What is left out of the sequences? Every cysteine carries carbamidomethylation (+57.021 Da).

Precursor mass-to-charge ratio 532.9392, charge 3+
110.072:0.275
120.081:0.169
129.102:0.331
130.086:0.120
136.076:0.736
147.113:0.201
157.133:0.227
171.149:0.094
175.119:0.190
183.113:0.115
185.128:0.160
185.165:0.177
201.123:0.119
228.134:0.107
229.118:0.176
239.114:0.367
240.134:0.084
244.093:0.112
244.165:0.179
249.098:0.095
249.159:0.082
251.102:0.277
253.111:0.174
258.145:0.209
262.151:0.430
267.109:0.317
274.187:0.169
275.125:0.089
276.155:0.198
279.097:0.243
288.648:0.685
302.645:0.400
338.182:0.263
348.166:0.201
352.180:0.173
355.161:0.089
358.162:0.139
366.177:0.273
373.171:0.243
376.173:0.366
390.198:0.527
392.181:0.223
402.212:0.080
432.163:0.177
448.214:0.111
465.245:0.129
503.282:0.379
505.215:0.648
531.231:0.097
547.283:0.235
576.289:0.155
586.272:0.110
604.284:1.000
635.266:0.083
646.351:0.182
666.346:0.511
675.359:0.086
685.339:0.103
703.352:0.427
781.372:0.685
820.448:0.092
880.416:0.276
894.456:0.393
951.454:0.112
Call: THHEVVLDYLNEK, firm
Molecular formula: C71H109N19O23
Theoretical neutral mass: 1595.7944 Da
Precursor error: +0.9 ppm
Explained intensity: 71%
Bond coverage: 11 of 12
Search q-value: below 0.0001
Protein match: thioredoxin-dependent peroxiredoxin (bcp, B6EJT4)
Taxon: Aliivibrio salmonicida
Measured neutral mass: 1595.796 Da
Order taken from the database: T1-H2
What each peak is: [(110.072, "imm(H)"), (129.102, "y1-H2O"), (130.086, "y1-NH3"), (136.076, "imm(Y)"), (147.113, "y1"), (201.123, "EV-CO internal"), (228.134, "LN internal"), (229.118, "EV internal"), (239.114, "b2"), (244.093, "NE internal"), (249.098, "HE-H2O internal"), (251.102, "DY-CO internal"), (253.111, "b4 2+"), (258.145, "y2-H2O"), (267.109, "HE internal"), (275.125, "HH internal"), (276.155, "y2"), (279.097, "DY internal"), (302.645, "b5 2+"), (348.166, "HEV-H2O internal"), (352.180, "b6 2+"), (358.162, "b3-H2O"), (366.177, "HEV internal"), (373.171, "y3-NH3"), (376.173, "b3"), (390.198, "y3"), (392.181, "LDY internal"), (465.245, "HEVV internal"), (503.282, "y4"), (505.215, "b4"), (576.289, "a5"), (586.272, "b5-H2O"), (604.284, "b5"), (666.346, "y5"), (675.359, "a6"), (685.339, "b6-H2O"), (703.352, "b6"), (781.372, "y6"), (894.456, "y7")]

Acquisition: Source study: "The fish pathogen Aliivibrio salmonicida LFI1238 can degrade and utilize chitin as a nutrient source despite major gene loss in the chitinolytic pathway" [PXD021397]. The biological source of the sample is Aliivibrio salmonicida LFI1238. Experimental condition: strain: LFI1238; medium: minimal medium with 1% beta-chitin as sole carbon source; time: mid-exponential phase. Peptides were produced with trypsin as the protease. Measured on Q Exactive (HCD).